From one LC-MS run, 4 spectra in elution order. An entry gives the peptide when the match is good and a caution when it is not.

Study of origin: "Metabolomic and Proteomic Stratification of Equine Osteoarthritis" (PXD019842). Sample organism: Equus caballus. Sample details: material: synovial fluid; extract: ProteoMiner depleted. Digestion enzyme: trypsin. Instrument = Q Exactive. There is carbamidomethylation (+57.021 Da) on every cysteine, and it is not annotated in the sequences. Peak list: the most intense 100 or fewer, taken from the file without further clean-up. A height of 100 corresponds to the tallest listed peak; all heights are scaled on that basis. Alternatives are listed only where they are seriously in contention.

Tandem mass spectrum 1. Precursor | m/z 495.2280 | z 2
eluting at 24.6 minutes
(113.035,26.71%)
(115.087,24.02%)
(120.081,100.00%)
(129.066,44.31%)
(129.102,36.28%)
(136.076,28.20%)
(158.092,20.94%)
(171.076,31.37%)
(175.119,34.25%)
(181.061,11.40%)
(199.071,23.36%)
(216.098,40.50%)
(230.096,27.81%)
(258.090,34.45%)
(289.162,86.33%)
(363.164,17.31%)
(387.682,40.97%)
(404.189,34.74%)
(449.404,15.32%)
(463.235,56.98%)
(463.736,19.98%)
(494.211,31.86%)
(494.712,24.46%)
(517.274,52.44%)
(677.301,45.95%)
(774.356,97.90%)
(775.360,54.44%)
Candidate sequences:
* TNPCLN(deam)GGR (0.99)
Annotation: 158.09 y1-NH3; 175.12 y1; 199.07 b2-NH3; 216.10 b2; 230.10 internal PC-CO; 258.09 internal PC; 289.16 y3; 387.68 y7++; 404.19 y4; 517.27 y5; 677.30 y6; 774.36 y7; 775.36 y7 isotope

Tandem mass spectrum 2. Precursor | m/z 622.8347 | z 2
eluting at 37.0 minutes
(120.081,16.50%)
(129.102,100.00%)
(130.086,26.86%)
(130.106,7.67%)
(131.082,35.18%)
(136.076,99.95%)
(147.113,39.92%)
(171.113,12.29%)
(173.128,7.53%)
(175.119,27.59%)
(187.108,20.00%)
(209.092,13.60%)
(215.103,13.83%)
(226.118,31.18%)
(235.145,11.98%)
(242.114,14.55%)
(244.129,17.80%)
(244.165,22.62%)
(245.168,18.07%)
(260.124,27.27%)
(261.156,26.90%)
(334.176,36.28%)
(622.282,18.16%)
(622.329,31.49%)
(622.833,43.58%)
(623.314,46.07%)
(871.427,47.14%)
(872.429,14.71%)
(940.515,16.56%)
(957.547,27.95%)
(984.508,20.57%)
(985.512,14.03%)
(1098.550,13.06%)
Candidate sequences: none found

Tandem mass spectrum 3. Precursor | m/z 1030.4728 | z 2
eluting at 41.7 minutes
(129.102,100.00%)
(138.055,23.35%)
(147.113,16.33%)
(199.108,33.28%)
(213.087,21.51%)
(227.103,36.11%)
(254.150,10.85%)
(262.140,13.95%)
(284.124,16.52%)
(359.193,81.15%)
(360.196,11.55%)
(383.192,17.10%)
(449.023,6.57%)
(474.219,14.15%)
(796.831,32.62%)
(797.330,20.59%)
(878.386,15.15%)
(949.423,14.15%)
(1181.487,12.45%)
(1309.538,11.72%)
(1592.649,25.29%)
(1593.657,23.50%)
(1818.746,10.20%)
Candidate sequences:
* LKPEPDAQ(deam)CAAFQEDPDK (0.80)
Annotation: 129.10 y1-H2O; 147.11 y1; 199.11 internal PE-CO; 213.09 internal PD; 227.10 internal PE; 262.14 y2; 284.12 internal PDA; 359.19 y3; 360.20 y3 isotope; 474.22 y4; 796.83 y14++; 797.33 y14++ isotope; 878.39 y7; 949.42 y8; 1309.54 y11; 1592.65 y14; 1593.66 y14 isotope; 1818.75 y16

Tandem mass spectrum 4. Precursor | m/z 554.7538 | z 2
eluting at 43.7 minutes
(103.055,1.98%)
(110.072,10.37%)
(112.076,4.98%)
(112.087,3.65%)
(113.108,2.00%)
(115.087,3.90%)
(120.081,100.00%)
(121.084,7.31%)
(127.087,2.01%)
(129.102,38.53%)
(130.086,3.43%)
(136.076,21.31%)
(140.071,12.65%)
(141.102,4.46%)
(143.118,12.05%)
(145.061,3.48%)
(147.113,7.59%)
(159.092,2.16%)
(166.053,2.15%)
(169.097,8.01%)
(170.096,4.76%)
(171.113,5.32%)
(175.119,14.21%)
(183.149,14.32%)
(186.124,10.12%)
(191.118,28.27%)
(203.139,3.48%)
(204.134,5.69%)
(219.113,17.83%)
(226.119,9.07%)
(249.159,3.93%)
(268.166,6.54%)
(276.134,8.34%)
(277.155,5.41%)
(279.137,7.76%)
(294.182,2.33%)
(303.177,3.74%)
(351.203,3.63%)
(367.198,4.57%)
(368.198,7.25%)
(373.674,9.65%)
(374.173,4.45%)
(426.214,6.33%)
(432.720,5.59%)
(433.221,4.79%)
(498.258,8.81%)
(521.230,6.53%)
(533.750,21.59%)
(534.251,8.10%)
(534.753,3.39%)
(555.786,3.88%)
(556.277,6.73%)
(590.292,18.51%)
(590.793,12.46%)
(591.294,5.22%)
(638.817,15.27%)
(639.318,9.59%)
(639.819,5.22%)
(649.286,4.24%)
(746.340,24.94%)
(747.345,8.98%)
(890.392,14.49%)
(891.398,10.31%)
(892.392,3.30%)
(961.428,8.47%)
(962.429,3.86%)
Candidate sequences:
* FAGSPQCWR (0.99)
Annotation: 112.09 R-NH3 immonium; 120.08 F immonium; 121.08 F immonium isotope; 145.06 internal GS; 159.09 W immonium; 175.12 y1; 191.12 a2; 219.11 b2; 226.12 internal PQ; 276.13 b3; 373.67 y5++; 374.17 y5++ isotope; 521.23 y3; 649.29 y4; 746.34 y5; 747.35 y5 isotope; 890.39 y7; 891.40 y7 isotope; 961.43 y8; 962.43 y8 isotope